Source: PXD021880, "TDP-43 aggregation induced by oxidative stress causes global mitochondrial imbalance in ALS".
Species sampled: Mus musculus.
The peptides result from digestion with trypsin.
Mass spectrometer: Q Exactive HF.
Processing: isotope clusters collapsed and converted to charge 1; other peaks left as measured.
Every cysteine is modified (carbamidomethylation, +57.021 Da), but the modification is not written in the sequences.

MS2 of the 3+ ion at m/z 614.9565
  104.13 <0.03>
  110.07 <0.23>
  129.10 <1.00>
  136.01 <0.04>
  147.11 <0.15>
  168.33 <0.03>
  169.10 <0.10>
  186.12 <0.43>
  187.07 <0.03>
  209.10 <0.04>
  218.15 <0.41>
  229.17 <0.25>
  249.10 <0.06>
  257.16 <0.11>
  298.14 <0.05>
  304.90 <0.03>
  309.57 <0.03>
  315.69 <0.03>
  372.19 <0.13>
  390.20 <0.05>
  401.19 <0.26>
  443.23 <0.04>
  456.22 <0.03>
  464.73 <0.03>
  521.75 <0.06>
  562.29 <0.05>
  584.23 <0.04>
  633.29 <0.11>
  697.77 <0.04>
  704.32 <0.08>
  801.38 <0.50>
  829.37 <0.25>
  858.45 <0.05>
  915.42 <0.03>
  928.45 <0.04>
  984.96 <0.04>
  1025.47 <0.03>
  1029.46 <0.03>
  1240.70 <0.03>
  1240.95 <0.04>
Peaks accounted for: y1 at 147.11, y2 at 218.15, y4 at 390.20, y6 at 633.29, y7 at 704.32, y8 at 801.38, y8++ at 401.19, y9 at 915.42, y10 at 1029.46, y17++ at 829.37, b2 at 186.12, b3 at 257.16, b4 at 372.19, b5 at 443.23, b10 at 928.45, b10++ at 464.73, b11++ at 521.75, y1-H2O at 129.10, b2-NH3 at 169.10, b10-NH3++ at 456.22, b11-NH3 at 1025.47, AD internal at 187.07, PAE internal at 298.14, PAENGD internal at 584.23
Candidate peptides: {"GKADAGKDANNPAENGDAK": "99%"}
Modifications: none
Elemental formula: C73H119N25O31
Calculated monoisotopic mass: 1841.8504 Da
Precursor mass error: -1.5 ppm
Bond coverage: 12 of 18
Organism: Mus musculus
Order not shown by the fragments: G1-K2, G6-A9, E14-N15, G16-D17